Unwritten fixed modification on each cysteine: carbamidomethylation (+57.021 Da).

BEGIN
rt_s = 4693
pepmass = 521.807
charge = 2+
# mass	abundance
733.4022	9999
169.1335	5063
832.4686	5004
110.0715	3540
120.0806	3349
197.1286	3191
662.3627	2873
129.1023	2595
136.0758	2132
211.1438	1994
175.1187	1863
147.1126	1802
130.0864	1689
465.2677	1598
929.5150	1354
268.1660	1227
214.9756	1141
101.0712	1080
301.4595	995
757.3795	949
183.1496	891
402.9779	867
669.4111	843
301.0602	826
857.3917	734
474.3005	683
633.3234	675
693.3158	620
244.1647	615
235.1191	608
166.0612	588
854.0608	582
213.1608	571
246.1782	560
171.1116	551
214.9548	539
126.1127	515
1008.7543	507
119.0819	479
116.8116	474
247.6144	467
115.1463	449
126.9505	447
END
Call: IPVAGMVVTR (high, 99%)
Mods: none | Formula: C46H83N13O12S | Share of listed intensity explained: 41% | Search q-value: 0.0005 | Neutral mass: 1041.599 Da | Order not fixed by the main ion series: G5-M6, V7-T9
Ions assigned: 175.1187 (y1); 474.3005 (y4); 662.3627 (y6); 733.4022 (y7); 832.4686 (y8); 929.5150 (y9); 465.2677 (y9++); 211.1438 (b2); 183.1496 (a2); 268.1660 (PVA internal)

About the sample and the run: Sample: Sus scrofa domesticus. enzyme=trypsin. Spectra were acquired by HCD fragmentation; the instrument was Q Exactive HF.